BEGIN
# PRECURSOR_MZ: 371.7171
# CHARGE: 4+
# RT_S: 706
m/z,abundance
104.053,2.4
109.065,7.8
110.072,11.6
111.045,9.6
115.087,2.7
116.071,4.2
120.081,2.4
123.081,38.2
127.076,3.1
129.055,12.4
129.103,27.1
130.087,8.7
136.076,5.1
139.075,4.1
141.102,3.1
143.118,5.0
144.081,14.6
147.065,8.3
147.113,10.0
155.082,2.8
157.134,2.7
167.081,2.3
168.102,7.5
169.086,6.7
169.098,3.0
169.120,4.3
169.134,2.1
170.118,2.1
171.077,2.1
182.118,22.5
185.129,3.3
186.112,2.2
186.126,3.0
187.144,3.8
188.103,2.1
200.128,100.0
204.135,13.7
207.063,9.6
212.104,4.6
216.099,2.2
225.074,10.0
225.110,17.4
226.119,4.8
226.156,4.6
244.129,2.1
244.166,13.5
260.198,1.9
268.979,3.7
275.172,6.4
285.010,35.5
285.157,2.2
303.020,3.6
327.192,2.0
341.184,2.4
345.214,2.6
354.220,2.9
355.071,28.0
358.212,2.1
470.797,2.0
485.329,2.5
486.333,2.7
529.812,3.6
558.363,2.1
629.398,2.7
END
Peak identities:
y1: 147.113
y2: 244.166
y3: 358.212
y9(2+): 529.812
b2: 212.104
b6(2+): 327.192
y1-H2O: 129.103
y1-NH3: 130.087
y2-H2O: 226.156
y3-NH3: 341.184
a3: 285.157
immonium M: 104.053
Peptide call: PNTIARIMTKNPK, probability 90%
Chemical formula: C64H114N20O18S
Calculated mass: 1482.8341 Da
Mass error: +3.5 ppm
Share of listed intensity explained: 15%
Bonds covered: 6 of 12
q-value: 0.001
Taxon: Nitrospira moscoviensis
Precursor neutral mass: 1482.839 Da

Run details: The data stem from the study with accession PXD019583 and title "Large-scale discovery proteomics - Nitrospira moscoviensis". The sample derives from Nitrospira moscoviensis. Protease used: trypsin. Acquisition instrument: Q Exactive.